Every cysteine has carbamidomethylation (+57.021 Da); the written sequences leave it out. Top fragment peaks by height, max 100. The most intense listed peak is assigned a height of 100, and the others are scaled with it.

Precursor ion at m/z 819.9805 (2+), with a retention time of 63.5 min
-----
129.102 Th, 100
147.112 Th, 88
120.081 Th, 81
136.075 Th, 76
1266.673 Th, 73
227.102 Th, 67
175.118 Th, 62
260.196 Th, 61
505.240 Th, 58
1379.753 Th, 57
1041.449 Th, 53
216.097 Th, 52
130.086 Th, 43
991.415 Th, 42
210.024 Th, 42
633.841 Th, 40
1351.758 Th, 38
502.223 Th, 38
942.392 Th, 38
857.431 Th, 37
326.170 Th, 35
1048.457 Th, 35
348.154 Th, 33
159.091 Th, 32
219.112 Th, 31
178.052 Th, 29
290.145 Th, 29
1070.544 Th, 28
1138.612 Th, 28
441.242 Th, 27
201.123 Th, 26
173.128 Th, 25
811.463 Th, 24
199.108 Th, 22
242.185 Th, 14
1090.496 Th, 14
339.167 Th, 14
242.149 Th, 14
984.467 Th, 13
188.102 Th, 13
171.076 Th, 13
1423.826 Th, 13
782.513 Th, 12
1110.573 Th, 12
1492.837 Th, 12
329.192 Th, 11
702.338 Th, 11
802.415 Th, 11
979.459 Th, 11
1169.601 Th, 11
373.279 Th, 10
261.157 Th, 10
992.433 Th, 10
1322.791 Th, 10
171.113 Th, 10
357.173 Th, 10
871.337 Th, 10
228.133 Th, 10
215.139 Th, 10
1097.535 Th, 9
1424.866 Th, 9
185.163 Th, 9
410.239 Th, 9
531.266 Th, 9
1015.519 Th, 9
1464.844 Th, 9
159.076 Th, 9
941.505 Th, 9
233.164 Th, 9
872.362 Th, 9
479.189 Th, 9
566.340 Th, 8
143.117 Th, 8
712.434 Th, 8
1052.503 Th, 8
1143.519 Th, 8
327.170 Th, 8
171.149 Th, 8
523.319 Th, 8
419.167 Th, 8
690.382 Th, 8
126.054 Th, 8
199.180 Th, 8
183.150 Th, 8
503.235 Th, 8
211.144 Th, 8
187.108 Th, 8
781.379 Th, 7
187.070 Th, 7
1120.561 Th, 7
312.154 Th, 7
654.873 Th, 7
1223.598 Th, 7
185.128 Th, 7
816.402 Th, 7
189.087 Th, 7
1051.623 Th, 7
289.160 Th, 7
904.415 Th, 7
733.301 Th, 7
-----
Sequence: NTTGN[Deamidated]VLRPALQIIK
ID confidence: probable, 85%
Chemical formula: C72H127N21O22
Calculated mass: 1637.9465 Da
Explained intensity: 35%
Cleavages seen: 7 of 14
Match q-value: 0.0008
Fragment ions: 129.102 -> y1-H2O, 130.086 -> y1-NH3, 147.112 -> y1, 188.102 -> a2, 216.097 -> b2, 242.185 -> y2-H2O, 260.196 -> y2, 373.279 -> y3, 410.239 -> int PALQ, 523.319 -> int PALQI, 633.841 -> b12(2+), 690.382 -> b13(2+), 712.434 -> y13(2+), 782.513 -> y7, 811.463 -> precursor-NH3(2+), 857.431 -> b8, 1138.612 -> b11, 1266.673 -> b12, 1322.791 -> y12, 1351.758 -> a13, 1379.753 -> b13, 1464.844 -> a14, 1492.837 -> b14

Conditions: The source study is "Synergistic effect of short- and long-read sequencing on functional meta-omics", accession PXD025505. The study compares short-read, long-read and hybrid metagenomic assemblies for gene and protein prediction. For one human fecal sample from a healthy volunteer, metatranscriptomic and metaproteomic data were used to check the metagenome-based protein predictions. The single metaproteomic run is searched against the predicted protein databases. Sample details: organism: human gut metagenome; material: feces; clinical group: healthy; extract: protein fraction from sequential DNA/RNA/protein extraction, in-gel tryptic digest. The protease here was trypsin. Tandem mass spectra were obtained on Q Exactive HF.